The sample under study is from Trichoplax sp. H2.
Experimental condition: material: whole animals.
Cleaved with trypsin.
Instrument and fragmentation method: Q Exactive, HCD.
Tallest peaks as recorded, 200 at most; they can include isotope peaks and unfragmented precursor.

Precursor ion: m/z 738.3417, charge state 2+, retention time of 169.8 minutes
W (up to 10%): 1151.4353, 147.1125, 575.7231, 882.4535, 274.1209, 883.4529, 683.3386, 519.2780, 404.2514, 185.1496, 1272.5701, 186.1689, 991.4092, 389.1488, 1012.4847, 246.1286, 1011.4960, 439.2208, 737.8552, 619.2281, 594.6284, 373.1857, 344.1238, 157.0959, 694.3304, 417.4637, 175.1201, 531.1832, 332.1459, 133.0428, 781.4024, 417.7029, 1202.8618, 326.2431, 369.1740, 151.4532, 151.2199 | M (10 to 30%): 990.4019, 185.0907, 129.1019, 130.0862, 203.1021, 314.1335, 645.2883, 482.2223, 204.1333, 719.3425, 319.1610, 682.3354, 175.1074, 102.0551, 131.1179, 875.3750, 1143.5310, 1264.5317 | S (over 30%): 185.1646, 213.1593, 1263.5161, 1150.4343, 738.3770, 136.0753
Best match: LVLC(cam)DTEYYDGK
Est. probability: 99%
Modified residues: carbamidomethylation on C4; Formula: C65H98N14O23S; Matched intensity: 63%; Cleavages seen: 9 of 11; Residues the ladder does not order: L1-V2, T6-E7
Peaks accounted for: 102.0551 E immonium | 129.1019 y1-H2O | 130.0862 y1-NH3 | 133.0428 C(cam) immonium | 136.0753 Y immonium | 147.1125 y1 | 185.1646 a2 | 186.1689 a2 iso1 | 204.1333 y2 | 213.1593 b2 | 246.1286 LC(cam)-CO internal | 274.1209 LC(cam) internal | 319.1610 y3 | 326.2431 b3 | 389.1488 LC(cam)D internal | 482.2223 y4 | 575.7231 y9^2+ | 645.2883 y5 | 875.3750 y7 | 990.4019 y8 | 991.4092 y8 iso1 | 1150.4343 y9 | 1151.4353 y9 iso1 | 1263.5161 y10